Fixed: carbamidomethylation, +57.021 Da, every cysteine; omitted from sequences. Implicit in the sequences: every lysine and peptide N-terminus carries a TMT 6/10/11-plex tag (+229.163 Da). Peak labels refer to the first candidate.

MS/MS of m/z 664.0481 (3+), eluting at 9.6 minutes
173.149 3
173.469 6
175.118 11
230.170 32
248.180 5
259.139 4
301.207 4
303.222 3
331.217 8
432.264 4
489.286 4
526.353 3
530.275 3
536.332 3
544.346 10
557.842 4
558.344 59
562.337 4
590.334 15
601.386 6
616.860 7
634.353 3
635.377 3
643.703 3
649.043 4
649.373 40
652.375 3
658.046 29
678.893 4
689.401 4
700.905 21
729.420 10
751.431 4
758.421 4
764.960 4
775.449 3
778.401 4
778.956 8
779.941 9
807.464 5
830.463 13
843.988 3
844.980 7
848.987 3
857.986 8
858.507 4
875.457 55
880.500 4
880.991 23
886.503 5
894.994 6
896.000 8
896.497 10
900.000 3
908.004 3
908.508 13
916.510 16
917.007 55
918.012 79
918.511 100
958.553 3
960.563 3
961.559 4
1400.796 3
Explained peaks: {"175.118": "y1", "634.353": "y6", "778.401": "y8", "875.457": "y9", "616.860": "y10++", "652.375": "y11++", "1400.796": "y12", "700.905": "y12++", "751.431": "y13++", "779.941": "y14++", "830.463": "y15++", "331.217": "b1", "432.264": "b2", "489.286": "b3", "590.334": "b4", "758.421": "b6", "558.344": "b7++", "635.377": "b9++", "678.893": "b10++", "729.420": "b11++", "778.956": "b12++", "807.464": "b13++", "857.986": "b14++", "908.508": "b15++", "259.139": "y2-NH3", "848.987": "b14-H2O++", "900.000": "b15-NH3++", "303.222": "a1", "562.337": "a4", "658.046": "prec-H2O+++", "526.353": "internal-PAK", "230.170": "intact tag"}
Suggested sequence: TTGTPAKPGSTVGTTR
Match confidence: very high
Chemical formula: C79[13C]8H150N22[15N]2O28
Calculated mass: 1989.1260 Da
Share of listed intensity explained: 45%
Backbone bonds with an ion: 15 of 15
Organism: Chaetomium thermophilum
Measured neutral mass: 1989.122 Da
Residues the ladder does not order: none

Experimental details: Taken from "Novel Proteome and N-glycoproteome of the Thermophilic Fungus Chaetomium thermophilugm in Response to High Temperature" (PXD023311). Source organism: Thermochaetoides thermophila. Sample conditions: strain: CGMCC 3.17990; material: mycelium; medium: CCM medium; time: 3 days growth; temperature: 30, 50 and 55 °C mixed in one TMT set; fraction: 8. The proteins had been digested by trypsin. Instrument used: Q Exactive Plus. Fragmentation used: HCD.